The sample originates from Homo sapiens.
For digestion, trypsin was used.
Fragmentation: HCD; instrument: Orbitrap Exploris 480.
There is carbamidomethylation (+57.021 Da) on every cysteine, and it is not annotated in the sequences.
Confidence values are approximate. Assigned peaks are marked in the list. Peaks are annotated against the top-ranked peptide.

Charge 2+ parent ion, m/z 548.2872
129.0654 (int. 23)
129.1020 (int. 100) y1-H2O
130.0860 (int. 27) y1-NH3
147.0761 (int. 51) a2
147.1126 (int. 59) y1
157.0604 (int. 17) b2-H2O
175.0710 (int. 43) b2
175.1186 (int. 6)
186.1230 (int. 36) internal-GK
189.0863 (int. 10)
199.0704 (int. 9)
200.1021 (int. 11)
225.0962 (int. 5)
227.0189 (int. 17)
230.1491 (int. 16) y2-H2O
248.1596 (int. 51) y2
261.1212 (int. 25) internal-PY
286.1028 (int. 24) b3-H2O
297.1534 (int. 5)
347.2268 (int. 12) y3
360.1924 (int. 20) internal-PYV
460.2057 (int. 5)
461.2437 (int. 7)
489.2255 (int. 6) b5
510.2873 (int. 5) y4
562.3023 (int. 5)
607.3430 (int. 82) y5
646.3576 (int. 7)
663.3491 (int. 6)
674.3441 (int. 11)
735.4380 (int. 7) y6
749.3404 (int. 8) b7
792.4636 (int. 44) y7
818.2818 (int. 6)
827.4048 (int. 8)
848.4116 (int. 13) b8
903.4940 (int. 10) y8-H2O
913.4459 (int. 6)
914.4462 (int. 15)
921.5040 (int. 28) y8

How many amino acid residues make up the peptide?
Length: 10 residues.

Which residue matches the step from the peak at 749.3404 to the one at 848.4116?
The two peaks differ by 99.0712; this matches valine (V), residue mass 99.0684.

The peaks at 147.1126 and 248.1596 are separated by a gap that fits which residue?
The residue matching the gap of 101.0470 is threonine (T), residue mass 101.0477.

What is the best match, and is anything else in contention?
SSEGKPYVTK
Match confidence: secure
Other contenders: none close

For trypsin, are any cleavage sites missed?
None.

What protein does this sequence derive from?
Spectrin alpha chain, non-erythrocytic 1 (SPTAN1, Q13813), residues 2417 to 2426.

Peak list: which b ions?
b2, b5, b7 and b8.